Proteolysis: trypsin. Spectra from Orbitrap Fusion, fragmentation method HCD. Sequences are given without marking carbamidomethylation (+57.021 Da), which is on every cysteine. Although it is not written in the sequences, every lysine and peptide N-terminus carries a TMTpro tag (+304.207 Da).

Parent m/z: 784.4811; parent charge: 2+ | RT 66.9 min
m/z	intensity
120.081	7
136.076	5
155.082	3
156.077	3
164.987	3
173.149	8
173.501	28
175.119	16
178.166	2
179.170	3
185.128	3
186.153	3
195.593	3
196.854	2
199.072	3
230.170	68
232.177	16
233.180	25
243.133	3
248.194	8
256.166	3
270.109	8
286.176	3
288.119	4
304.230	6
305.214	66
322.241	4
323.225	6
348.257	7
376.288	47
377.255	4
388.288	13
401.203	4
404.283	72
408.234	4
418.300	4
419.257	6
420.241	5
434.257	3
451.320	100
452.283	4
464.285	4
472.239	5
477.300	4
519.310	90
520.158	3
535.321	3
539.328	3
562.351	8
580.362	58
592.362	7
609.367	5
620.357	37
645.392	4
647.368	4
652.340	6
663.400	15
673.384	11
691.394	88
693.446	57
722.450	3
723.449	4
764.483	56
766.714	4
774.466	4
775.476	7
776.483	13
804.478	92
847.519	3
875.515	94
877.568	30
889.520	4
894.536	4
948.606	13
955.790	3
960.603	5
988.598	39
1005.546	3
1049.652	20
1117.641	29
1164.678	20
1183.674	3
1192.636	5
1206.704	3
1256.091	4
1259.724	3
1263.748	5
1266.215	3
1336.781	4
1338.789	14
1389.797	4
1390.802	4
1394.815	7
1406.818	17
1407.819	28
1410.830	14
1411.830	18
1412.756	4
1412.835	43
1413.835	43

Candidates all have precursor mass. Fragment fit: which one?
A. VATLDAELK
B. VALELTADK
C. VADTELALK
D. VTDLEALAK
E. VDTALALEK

Answer: E
b and y ions matched in the spectrum: 8 for A, 4 for B, 6 for C, 6 for D and 16 for E.

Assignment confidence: very strong
Ions assigned: 185.128: internal AL | 243.133: internal LE | 256.166: internal ALA | 270.109: internal DTA-H2O | 286.176: internal TAL | 288.119: internal DTA | 305.214: whole tag | 376.288: a(1) | 401.203: internal DTAL | 404.283: b(1) | 451.320: y(1) | 519.310: b(2) | 562.351: y(2)-H2O | 580.362: y(2) | 592.362: a(3) | 620.357: b(3) | 663.400: a(4) | 673.384: b(4)-H2O | 691.394: b(4) | 693.446: y(3) | 764.483: y(4) | 775.476: prec-H2O++ | 776.483: a(5) | 804.478: b(5) | 847.519: a(6) | 875.515: b(6) | 877.568: y(5) | 948.606: y(6) | 960.603: a(7) | 988.598: b(7) | 1049.652: y(7) | 1117.641: b(8) | 1164.678: y(8)